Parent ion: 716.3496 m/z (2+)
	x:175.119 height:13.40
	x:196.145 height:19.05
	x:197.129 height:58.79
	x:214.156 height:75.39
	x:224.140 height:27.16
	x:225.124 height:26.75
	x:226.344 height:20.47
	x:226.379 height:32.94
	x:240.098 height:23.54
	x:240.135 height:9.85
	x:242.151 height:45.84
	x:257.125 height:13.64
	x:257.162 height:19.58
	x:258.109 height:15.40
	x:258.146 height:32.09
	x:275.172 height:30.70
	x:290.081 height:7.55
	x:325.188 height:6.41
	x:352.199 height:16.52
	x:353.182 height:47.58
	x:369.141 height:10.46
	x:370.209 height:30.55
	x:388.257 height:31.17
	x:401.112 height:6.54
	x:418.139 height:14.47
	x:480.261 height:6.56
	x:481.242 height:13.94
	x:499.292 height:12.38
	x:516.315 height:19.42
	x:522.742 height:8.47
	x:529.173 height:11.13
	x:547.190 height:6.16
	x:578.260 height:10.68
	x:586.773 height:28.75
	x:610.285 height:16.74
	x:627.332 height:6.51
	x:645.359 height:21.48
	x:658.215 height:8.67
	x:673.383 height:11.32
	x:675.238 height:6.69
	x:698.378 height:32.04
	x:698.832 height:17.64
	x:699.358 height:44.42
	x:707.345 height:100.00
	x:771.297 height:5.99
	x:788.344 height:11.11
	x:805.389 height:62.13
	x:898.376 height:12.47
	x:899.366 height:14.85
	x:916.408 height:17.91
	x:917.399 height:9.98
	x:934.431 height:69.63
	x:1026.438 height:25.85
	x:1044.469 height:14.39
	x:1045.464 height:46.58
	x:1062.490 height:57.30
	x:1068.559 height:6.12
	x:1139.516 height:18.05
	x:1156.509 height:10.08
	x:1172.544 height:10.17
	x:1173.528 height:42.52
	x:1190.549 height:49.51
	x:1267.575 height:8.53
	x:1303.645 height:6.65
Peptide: QLQQEC[+57.0215]EQLQK (prob. 0.99)
PTMs: carbamidomethylation on C6; Chemical formula: C58H98N18O22S; Precursor error: +1.6 ppm; Bond coverage: 9 of 10; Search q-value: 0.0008; Species: Homo sapiens
Fragment ions: y2 (275.172), y3 (388.257), y4 (516.315), y5 (645.359), y6 (805.389), y7 (934.431), y8 (1062.490), y9 (1190.549), y10 (1303.645), b2 (242.151), b3 (370.209), y2-H2O (257.162), y2-NH3 (258.146), y4-NH3 (499.292), y7-NH3 (917.399), y8-NH3 (1045.464), y8-H2O²⁺ (522.742), y9-H2O (1172.544), y9-NH3 (1173.528), y9-H2O²⁺ (586.773), b2-H2O (224.140), b2-NH3 (225.124), b3-H2O (352.199), b3-NH3 (353.182), b4-H2O (480.261), b4-NH3 (481.242), b5-NH3 (610.285), b7-H2O (898.376), b7-NH3 (899.366), b8-H2O (1026.438), b9-H2O (1139.516), b10-H2O (1267.575), a2 (214.156), parent-H2O²⁺ (707.345), internal-QE-H2O (240.098), internal-QQ (257.125), internal-QE (258.109), internal-EC[+57.0215] (290.081), internal-QEC[+57.0215] (418.139)

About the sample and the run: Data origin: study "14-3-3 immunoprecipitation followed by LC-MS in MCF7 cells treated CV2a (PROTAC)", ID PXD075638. Organism of origin: Homo sapiens. Recorded for this sample: strain: MCF7; material: cells; extract: pan-14-3-3 immunoprecipitation. Enzyme used for proteolysis: trypsin. For these measurements the instrument was Orbitrap Exploris 480 and fragmentation was done by HCD.